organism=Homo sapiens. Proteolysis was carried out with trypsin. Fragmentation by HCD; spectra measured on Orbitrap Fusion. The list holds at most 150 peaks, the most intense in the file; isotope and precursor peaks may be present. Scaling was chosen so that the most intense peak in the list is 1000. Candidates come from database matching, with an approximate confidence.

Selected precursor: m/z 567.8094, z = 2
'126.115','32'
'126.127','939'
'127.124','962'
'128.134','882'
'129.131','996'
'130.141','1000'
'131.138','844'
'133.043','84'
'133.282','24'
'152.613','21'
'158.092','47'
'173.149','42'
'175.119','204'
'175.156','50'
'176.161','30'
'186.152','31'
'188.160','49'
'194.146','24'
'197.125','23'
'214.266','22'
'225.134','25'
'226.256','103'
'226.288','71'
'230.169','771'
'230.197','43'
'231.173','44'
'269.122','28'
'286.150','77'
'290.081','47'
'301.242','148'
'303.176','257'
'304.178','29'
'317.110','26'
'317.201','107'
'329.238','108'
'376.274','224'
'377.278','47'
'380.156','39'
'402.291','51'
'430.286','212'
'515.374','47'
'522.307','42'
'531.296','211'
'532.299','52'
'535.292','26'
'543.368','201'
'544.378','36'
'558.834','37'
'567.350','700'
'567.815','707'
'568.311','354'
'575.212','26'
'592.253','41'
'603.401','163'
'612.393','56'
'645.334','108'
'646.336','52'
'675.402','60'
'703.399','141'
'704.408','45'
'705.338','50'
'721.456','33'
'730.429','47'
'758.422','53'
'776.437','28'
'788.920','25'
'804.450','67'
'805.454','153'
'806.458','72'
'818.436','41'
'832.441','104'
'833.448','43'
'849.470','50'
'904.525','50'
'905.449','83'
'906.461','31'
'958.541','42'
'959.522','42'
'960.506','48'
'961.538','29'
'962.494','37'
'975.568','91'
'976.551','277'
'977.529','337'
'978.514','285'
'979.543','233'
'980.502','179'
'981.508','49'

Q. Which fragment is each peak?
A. 126.115 is reporter ion, 126.127 is reporter ion, 127.124 is reporter ion, 128.134 is reporter ion, 129.131 is reporter ion, 130.141 is reporter ion, 131.138 is reporter ion, 133.043 is immonium C(cam), 158.092 is y1-NH3, 175.119 is y1, 230.169 is cleaved tag, 231.173 is cleaved tag isotope, 286.150 is y2-NH3, 303.176 is y2, 304.178 is y2 isotope, 317.201 is b1, 402.291 is a2, 430.286 is b2, 515.374 is a3, 543.368 is b3, 592.253 is y4, 675.402 is a4, 703.399 is b4, 704.408 is b4 isotope, 705.338 is y5, 804.450 is a5, 832.441 is b5, 833.448 is b5 isotope, 960.506 is b6

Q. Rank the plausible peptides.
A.
  [+229.1629]-SLLC[+57.0215]EQR (confidence 99%)

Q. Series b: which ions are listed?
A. b1, b2, b3, b4, b5 and b6.

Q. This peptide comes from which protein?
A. Vacuolar protein sorting-associated protein 33A (VPS33A, Q96AX1), residues 118 to 124.

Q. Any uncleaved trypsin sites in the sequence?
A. None.

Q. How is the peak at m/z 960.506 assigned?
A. m/z 960.506 is b6: the first 6 residues (SLLCEQ), charge 1+.